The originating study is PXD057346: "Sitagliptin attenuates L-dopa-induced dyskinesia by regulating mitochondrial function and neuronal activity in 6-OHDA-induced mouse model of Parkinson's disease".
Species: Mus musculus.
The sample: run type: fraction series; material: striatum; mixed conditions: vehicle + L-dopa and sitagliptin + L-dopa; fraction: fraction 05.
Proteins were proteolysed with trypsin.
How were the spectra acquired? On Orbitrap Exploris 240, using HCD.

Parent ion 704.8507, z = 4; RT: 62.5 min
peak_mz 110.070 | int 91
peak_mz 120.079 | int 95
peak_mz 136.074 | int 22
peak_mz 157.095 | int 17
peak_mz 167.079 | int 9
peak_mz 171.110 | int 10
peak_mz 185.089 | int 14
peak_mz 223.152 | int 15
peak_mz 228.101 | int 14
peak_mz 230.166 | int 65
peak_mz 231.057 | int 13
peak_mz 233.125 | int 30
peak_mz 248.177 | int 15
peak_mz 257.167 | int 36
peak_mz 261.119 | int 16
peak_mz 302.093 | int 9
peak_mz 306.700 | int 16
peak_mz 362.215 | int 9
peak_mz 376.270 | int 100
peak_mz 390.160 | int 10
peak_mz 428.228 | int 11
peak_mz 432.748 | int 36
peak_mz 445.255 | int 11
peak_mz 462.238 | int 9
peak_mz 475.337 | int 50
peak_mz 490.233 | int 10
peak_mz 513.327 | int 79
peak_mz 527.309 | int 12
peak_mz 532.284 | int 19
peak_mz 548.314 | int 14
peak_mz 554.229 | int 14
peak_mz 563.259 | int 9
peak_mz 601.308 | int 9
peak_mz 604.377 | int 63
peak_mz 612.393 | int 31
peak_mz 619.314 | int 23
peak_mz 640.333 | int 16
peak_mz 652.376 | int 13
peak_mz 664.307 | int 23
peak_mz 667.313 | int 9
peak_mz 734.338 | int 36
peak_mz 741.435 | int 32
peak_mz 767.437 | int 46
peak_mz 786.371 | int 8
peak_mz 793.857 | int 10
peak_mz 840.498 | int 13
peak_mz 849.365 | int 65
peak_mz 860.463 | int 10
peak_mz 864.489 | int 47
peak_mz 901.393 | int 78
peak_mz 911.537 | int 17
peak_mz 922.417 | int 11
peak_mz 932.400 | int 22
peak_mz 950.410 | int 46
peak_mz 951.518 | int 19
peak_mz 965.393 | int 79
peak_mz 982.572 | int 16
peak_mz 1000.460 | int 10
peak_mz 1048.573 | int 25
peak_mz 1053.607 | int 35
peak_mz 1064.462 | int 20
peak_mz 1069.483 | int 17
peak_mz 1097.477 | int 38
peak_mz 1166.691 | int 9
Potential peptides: {"(+229.16)-SQSSN(+0.98)DTFPTAM(+15.99)HIAAAVEVHK(+229.16)": "highly likely, 95%"}
Formula: C116[13C]8H196N30[15N]2O40S
Calculated monoisotopic mass: 2815.4216 Da
Precursor mass error: -17.0 ppm
Explained intensity: 58%
Protein: Fumarate hydratase, mitochondrial (Fh, P97807)
Protein positions: 181-202
Species: Mus musculus
Neutral mass: 2815.374 Da
Stretches of unproven order: S1-Q2, P9-M12
Fragment assignments:
peak_mz 110.070 | int 91 | id imm. H
peak_mz 120.079 | int 95 | id imm. F
peak_mz 136.074 | int 22 | id unknown
peak_mz 157.095 | int 17 | id unknown
peak_mz 167.079 | int 9 | id unknown
peak_mz 171.110 | int 10 | id internal AV
peak_mz 185.089 | int 14 | id unknown
peak_mz 223.152 | int 15 | id unknown
peak_mz 228.101 | int 14 | id unknown
peak_mz 230.166 | int 65 | id cleaved tag
peak_mz 231.057 | int 13 | id internal N(+0.98)D
peak_mz 233.125 | int 30 | id unknown
peak_mz 248.177 | int 15 | id unknown
peak_mz 257.167 | int 36 | id y2(2+)
peak_mz 261.119 | int 16 | id unknown
peak_mz 302.093 | int 9 | id unknown
peak_mz 306.700 | int 16 | id y3(2+)
peak_mz 362.215 | int 9 | id y4-H2O(2+)
peak_mz 376.270 | int 100 | id y1
peak_mz 390.160 | int 10 | id unknown
peak_mz 428.228 | int 11 | id b2-NH3
peak_mz 432.748 | int 36 | id unknown
peak_mz 445.255 | int 11 | id b2
peak_mz 462.238 | int 9 | id unknown
peak_mz 475.337 | int 50 | id unknown
peak_mz 490.233 | int 10 | id unknown
peak_mz 513.327 | int 79 | id y2
peak_mz 527.309 | int 12 | id y8(2+)
peak_mz 532.284 | int 19 | id b3
peak_mz 548.314 | int 14 | id unknown
peak_mz 554.229 | int 14 | id internal PTAM(+15.99)H
peak_mz 563.259 | int 9 | id unknown
peak_mz 601.308 | int 9 | id b4-H2O
peak_mz 604.377 | int 63 | id unknown
peak_mz 612.393 | int 31 | id y3
peak_mz 619.314 | int 23 | id b4
peak_mz 640.333 | int 16 | id unknown
peak_mz 652.376 | int 13 | id y10(2+)
peak_mz 664.307 | int 23 | id unknown
peak_mz 667.313 | int 9 | id internal PTAM(+15.99)HI
peak_mz 734.338 | int 36 | id b5
peak_mz 741.435 | int 32 | id y4
peak_mz 767.437 | int 46 | id unknown
peak_mz 786.371 | int 8 | id unknown
peak_mz 793.857 | int 10 | id unknown
peak_mz 840.498 | int 13 | id y5
peak_mz 849.365 | int 65 | id b6
peak_mz 860.463 | int 10 | id y14(2+)
peak_mz 864.489 | int 47 | id unknown
peak_mz 901.393 | int 78 | id unknown
peak_mz 911.537 | int 17 | id y6
peak_mz 922.417 | int 11 | id a7
peak_mz 932.400 | int 22 | id b7-H2O
peak_mz 950.410 | int 46 | id b7
peak_mz 951.518 | int 19 | id unknown
peak_mz 965.393 | int 79 | id unknown
peak_mz 982.572 | int 16 | id y7
peak_mz 1000.460 | int 10 | id unknown
peak_mz 1048.573 | int 25 | id unknown
peak_mz 1053.607 | int 35 | id y8
peak_mz 1064.462 | int 20 | id unknown
peak_mz 1069.483 | int 17 | id a8
peak_mz 1097.477 | int 38 | id b8
peak_mz 1166.691 | int 9 | id y9